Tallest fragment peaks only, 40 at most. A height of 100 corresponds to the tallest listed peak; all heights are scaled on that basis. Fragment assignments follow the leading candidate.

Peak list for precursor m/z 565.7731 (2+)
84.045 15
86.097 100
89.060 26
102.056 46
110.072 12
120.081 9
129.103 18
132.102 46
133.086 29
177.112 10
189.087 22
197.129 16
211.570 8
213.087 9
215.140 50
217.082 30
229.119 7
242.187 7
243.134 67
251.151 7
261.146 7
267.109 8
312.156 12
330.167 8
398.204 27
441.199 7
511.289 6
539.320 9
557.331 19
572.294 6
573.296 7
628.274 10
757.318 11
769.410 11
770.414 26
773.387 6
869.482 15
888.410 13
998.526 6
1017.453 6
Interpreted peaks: 132.102 = y1 | 261.146 = y2 | 398.204 = y3 | 511.289 = y4 | 773.387 = y6 | 888.410 = y7 | 1017.453 = y8 | 243.134 = b2 | 215.140 = a2 | 330.167 = a3 | 229.119 = int(DI) | 251.151 = int(IH) | 267.109 = int(HE) | 84.045 = imm(E-H2O) | 86.097 = imm(L/I) | 102.056 = imm(E) | 110.072 = imm(H) | 120.081 = imm(F)
Proposed peptides: {"LEDFDIHEL": "very high"}
Calculated mass: 1129.5292 Da
Mass error: +2.2 ppm
Cleavages seen: 7 of 8
Protein: E3 ubiquitin-protein ligase MARCHF7 (MARCHF7, Q9H992)
Taxon: Homo sapiens
Observed mass: 1129.532 Da

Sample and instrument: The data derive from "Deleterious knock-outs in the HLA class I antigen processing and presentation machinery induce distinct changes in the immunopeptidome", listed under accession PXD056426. The sample was prepared from Homo sapiens. Conditions of this sample: strain: HAP1; material: cultured cells; extract: HLA class I immunopeptides (W6/32 immunoprecipitation). Undigested sample; no protease applied. The mass spectrometer used was Q Exactive HF, with HCD as the fragmentation method.